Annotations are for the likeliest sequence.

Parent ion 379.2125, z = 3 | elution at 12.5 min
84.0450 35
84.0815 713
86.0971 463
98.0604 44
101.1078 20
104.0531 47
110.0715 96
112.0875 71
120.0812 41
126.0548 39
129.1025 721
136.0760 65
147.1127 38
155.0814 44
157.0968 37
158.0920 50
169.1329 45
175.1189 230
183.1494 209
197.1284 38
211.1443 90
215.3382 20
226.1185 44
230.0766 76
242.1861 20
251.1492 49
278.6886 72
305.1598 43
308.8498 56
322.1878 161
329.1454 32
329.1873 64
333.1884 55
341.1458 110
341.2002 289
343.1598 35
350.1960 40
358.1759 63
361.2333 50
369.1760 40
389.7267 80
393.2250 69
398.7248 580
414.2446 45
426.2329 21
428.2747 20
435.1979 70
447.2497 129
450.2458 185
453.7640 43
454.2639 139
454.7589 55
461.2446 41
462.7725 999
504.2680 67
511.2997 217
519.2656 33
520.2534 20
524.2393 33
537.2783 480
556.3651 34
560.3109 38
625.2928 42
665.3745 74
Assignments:
175.1189,y1 +R
322.1878,y2 +F
393.2250,y3 +A
450.2458,y4 +G
537.2783,y5 +S
665.3745,y6 +K
333.1884,y6(2+)
447.2497,y8(2+) +DL
504.2680,y9(2+) +N
358.1759,b3 +KND
158.0920,y1-NH3
305.1598,y2-NH3
519.2656,y5-H2O
520.2534,y5-NH3
226.1185,b2-NH3
341.1458,b3-NH3
101.1078,a1
343.1598,NDL internal
84.0815,immonium K-NH3
86.0971,immonium L/I
112.0875,immonium R-NH3
120.0812,immonium F
Suggested sequence: KNDLKSGAFR, probability 0.99
Modifications: none
Elemental formula: C49H82N16O15
Error: +1.0 ppm
Share of listed intensity explained: 40%
Taxon: Frankia alni
Neutral mass: 1134.616 Da
Order taken from the database: none

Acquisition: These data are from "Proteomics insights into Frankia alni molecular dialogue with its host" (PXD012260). Origin (species): Frankia alni ACN14a. Experimental condition: strain: ACN14a. Proteins were proteolysed with trypsin. The measurements were made on Q Exactive.